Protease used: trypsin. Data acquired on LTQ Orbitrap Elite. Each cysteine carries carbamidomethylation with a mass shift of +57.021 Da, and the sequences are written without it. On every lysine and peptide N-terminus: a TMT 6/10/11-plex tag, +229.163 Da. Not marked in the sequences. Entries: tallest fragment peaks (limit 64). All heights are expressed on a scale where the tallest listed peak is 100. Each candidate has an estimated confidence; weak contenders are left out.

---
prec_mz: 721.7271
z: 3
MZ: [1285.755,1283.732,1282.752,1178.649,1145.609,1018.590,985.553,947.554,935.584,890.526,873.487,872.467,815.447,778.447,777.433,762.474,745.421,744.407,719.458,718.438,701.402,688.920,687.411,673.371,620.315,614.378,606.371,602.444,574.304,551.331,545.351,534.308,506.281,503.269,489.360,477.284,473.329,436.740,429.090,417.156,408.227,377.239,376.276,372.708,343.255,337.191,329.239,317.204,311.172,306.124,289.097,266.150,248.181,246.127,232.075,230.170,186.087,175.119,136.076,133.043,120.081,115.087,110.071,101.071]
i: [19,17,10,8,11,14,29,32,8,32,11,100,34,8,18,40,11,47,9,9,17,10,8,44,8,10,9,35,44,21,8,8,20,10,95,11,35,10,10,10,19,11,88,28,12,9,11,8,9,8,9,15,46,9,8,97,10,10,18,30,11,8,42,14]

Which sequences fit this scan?
GSEAVAAGLCAGQCILK
ID confidence: 0.99

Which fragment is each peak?
b8	872.467
whole tag	230.170
y2	489.360
y1	376.276
b6	744.407
b4	574.304
b5	673.371
y4	762.474
y3	602.444
b7	815.447
y5	890.526
y6	947.554
imm(C(cam))	133.043
b9	985.553
imm(Q)	101.071
y7	1018.590
b3	503.269
int. GQ	186.087
int. CAGQ	417.156
int. QC	289.097
int. CA	232.075

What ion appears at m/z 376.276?
The ion y1 gives the peak at m/z 376.276; it corresponds to the last residue (K), charge 1+.